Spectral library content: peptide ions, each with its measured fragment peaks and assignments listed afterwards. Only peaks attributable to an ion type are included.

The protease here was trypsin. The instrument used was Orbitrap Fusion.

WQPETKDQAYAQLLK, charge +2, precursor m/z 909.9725
147.112 0.03 (y1+), 159.091 0.19 (imm W)
227.102 0.02 (PE internal), 260.195 0.04 (y2+)
298.118 0.23 (b2-NH3+), 315.144 0.23 (b2+)
328.150 0.04 (PET internal), 373.278 0.04 (y3+)
456.245 0.03 (PETK internal), 501.336 0.02 (y4+)
572.371 0.03 (y5+), 639.857 0.07 (y11++)
735.448 0.04 (y6+), 743.895 0.04 (y13-H2O++)
752.904 1.00 (y13++), 780.380 0.02 (b13++)
806.477 0.05 (y7+), 808.423 0.07 (y14-NH3++)
901.460 0.07 (prec-NH3++), 934.528 0.04 (y8+)
1049.555 0.10 (y9+), 1177.650 0.05 (y10+)
1278.705 0.07 (y11+), 1504.797 0.37 (y13+)
Posterior probability: 99%